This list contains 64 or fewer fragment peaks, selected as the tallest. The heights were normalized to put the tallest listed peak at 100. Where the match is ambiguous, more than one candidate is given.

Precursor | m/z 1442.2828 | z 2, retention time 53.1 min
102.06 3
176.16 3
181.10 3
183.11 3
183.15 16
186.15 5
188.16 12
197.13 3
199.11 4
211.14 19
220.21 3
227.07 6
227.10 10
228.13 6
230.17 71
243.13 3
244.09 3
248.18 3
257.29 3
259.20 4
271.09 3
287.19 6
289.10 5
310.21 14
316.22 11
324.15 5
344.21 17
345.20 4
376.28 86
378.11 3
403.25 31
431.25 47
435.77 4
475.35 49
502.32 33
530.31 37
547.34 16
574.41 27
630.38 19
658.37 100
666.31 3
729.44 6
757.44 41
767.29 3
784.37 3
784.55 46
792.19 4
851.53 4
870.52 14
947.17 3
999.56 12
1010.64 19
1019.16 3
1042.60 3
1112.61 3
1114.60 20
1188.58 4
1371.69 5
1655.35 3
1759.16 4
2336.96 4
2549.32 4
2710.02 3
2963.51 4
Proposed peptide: (+229.16)-GGSVQVLEDQELTC(+57.02)QPEPLVVK(+229.16)
P(correct): 0.99
Modified residues: a TMT 6/10/11-plex tag on the N-terminus, carbamidomethylation on C14 and a TMT 6/10/11-plex tag on K22; Molecular formula: C120[13C]8H213N29[15N]2O41S; Monoisotopic mass: 2882.5465 Da; Error: +1.6 ppm; Matched intensity: 86%; Bonds covered: 15 of 21; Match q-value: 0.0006; Residues whose order the peaks leave open: Q10-E11, L12-Q15, P16-E17, P18-L19
Ions assigned: 102.06 -> Imm-E; 183.15 -> internal PL-CO; 199.11 -> internal PE-CO; 211.14 -> internal PL; 227.10 -> internal PE; 228.13 -> internal VQ; 230.17 -> whole tag; 243.13 -> internal LE; 244.09 -> internal DQ; 259.20 -> a1; 287.19 -> b1; 289.10 -> internal C(+57.02)Q; 310.21 -> internal PLV; 316.22 -> a2; 324.15 -> internal PEP; 344.21 -> b2; 376.28 -> y1; 403.25 -> a3; 431.25 -> b3; 475.35 -> y2; 502.32 -> a4; 530.31 -> b4; 574.41 -> y3; 630.38 -> a5; 658.37 -> b5; 729.44 -> a6; 757.44 -> b6; 784.55 -> y5; 870.52 -> b7; 999.56 -> b8; 1010.64 -> y7; 1114.60 -> b9; 1371.69 -> b11

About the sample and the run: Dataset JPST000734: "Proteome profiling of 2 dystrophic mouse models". Sample organism: Mus musculus. Sample conditions: strain: C57BL/6 background; material: tibialis anterior muscle; health: mixed: healthy and Duchenne muscular dystrophy models; time: 80 weeks of age; multiplexed genotypes: wild type, mdx, mdx52 (3 mice each); fraction: IEF fraction 23. The digest was prepared with trypsin. Acquired on Q Exactive with HCD.